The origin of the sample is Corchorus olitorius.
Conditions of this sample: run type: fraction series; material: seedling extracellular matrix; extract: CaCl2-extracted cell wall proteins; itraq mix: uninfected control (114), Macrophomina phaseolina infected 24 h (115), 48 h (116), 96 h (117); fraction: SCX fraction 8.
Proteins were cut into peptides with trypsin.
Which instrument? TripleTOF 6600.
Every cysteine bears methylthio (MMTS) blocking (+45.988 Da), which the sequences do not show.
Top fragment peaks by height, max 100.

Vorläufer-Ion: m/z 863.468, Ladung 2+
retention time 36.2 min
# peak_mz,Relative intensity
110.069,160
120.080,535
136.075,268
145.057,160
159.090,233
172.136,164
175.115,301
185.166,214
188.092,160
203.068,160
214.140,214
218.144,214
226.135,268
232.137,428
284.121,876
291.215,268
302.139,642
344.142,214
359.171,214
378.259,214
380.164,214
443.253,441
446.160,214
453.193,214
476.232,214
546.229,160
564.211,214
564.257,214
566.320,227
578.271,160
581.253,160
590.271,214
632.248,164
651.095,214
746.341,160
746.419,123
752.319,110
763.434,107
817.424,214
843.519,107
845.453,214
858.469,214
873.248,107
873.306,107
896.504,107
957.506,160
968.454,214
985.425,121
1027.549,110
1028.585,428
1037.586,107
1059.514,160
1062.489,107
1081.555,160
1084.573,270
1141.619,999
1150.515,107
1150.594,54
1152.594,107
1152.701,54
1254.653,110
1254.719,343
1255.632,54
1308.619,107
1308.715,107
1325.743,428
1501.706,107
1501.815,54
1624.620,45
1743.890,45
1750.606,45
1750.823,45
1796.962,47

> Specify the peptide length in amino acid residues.
17 residues.

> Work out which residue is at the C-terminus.
Arginine [R].

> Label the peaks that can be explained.
- 1141.619: y11
- 284.121: b3-H2O
- 302.139: b3
- 232.137: y2
- 1325.743: y13
- 1254.719: y12
- 175.115: y1
- 1084.573: y10
- 159.090: imm(W)
- 203.068: b2
- 1027.549: y9
- 843.519: y7
- 1308.715: y13-NH3

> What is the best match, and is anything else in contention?
DSVVALGGPSWNVLVGR (confidence 99%)